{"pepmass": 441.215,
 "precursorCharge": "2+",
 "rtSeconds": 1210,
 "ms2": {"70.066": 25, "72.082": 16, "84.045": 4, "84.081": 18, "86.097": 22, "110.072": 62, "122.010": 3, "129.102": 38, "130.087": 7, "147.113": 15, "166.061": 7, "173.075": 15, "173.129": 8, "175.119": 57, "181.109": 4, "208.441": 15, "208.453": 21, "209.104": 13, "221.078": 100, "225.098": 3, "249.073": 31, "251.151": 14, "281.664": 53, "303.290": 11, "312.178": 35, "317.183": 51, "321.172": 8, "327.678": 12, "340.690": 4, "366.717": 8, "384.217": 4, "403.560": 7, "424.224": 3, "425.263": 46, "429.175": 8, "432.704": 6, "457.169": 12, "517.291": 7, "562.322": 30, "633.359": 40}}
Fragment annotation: 175.119 = y_1+, 312.178 = y_2+, 425.263 = y_3+, 562.322 = y_4+, 281.664 = y_4++, 633.359 = y_5+, 317.183 = y_5++, 366.717 = y_6++, 249.073 = b_2+, 457.169 = b_4+, 122.010 = a_1+, 221.078 = a_2+, 429.175 = a_4+, 432.704 = p-NH3++, 181.109 = internal AH-CO, 209.104 = internal AH, 251.151 = internal HL, 72.082 = V immonium, 86.097 = L/I immonium, 110.072 = H immonium
Peptide: C[Methylthio]VAHLHR (confidence 99%)
Modified residues: methylthio (MMTS) blocking on C1
Elemental formula: C36H60N14O8S2
Share of listed intensity explained: 72%
Protein: SAFB-like transcription modulator (Sltm, Q8CH25)
Protein's organism: Mus musculus

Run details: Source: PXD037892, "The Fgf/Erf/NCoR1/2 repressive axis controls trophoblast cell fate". Organism(s): Mus musculus. Sample conditions: strain: TSGFP trophoblast stem cell line; material: trophoblast stem cells; genotype: Tbl1x-3xFlag overexpression; treatment: PD0325901; dose: 3 µM; extract: anti-FLAG co-immunoprecipitation of nuclear extract, on-bead digest; method: Q Exactive HF. Digestion protease: trypsin. Precursors were fragmented using HCD.